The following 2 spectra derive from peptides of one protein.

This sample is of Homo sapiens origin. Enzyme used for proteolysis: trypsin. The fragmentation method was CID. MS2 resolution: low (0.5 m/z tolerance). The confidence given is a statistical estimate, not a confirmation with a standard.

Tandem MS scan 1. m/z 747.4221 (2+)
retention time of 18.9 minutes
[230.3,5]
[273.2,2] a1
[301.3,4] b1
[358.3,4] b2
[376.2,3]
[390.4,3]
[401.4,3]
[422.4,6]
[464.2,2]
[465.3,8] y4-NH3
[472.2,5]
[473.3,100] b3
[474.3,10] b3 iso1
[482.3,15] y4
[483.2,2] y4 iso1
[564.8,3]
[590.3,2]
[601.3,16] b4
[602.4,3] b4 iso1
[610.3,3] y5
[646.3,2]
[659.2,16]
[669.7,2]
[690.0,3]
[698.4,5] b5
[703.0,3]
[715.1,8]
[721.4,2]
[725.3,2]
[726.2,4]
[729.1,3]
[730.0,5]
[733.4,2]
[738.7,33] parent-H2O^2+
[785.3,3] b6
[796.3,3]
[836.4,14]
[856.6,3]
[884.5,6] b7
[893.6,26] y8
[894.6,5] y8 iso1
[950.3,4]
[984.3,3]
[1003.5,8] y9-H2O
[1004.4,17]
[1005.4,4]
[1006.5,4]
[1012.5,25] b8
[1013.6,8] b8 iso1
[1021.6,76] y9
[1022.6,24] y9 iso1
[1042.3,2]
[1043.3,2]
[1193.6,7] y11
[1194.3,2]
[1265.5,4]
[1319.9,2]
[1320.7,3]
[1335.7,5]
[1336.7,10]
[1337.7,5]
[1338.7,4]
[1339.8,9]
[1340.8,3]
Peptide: [+229.1629]-AGDQPSVQPPLR (0.99)

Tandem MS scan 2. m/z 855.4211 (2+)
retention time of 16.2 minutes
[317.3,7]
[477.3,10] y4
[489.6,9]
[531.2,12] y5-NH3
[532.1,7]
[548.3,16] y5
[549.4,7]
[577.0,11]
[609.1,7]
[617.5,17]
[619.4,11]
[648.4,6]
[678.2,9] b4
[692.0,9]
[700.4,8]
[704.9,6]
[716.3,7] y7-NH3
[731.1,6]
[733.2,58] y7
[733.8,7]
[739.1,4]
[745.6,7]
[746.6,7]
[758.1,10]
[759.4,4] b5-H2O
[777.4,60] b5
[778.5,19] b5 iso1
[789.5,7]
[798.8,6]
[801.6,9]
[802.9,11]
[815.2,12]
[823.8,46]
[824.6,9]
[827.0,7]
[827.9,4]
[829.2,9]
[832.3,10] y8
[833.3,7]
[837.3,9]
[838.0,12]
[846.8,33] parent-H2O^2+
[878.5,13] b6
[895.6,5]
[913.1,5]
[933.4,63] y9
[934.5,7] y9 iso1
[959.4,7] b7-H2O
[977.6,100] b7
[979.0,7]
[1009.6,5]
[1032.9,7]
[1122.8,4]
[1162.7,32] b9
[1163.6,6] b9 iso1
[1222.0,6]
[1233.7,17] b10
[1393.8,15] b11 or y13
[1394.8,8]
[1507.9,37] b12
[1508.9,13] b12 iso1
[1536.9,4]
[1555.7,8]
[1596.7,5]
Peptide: [+229.1629]-SPYTVTVGQAC[+57.0215]NPS (0.99)

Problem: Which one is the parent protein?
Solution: Filamin-A (FLNA, P21333).